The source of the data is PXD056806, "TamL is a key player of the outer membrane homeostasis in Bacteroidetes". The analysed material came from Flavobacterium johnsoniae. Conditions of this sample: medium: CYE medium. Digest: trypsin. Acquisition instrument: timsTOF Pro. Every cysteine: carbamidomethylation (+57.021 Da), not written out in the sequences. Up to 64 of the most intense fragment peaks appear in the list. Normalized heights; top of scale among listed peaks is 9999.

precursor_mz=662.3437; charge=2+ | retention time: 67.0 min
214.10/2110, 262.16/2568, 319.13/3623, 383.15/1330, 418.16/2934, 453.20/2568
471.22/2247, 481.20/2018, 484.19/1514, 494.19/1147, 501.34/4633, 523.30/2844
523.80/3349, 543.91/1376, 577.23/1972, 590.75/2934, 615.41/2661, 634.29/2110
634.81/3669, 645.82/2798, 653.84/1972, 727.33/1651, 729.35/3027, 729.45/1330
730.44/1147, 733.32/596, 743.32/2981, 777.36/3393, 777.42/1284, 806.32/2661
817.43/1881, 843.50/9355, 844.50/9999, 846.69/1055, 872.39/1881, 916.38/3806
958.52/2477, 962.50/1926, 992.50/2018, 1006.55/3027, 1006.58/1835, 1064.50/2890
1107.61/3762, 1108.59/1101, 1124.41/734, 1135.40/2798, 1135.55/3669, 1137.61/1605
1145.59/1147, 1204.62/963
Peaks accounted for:
* 501.34 = y5
* 729.45 = y7 +DI
* 843.50 = y8 +N
* 1006.55 = y9 +Y
* 1107.61 = y10 +T
* 481.20 = b4
* 1064.50 = b10
* 1204.62 = y11-H2O
* 577.23 = b5-H2O
* 806.32 = b7-NH3
* 453.20 = a4
* 653.84 = p-NH3++
* 844.50 = y8 M+1
Best hit: TDTYNDIAGILK
Probability: 99%
Chemical formula: C58H94N14O21; Calculated mass: 1322.6718 Da; Error: +0.8 ppm; Intensity explained: 37%; Backbone bonds with an ion: 6 of 11; Protein match: Two component transcriptional regulator, LytTR family (SAMN05444388_104357, A0A1M6UKU0); Location: 120-131; Species: Flavobacterium johnsoniae; Measured neutral mass: 1322.673 Da; Order taken from the database: T1-D2, D6-I7, A8-I10, L11-K12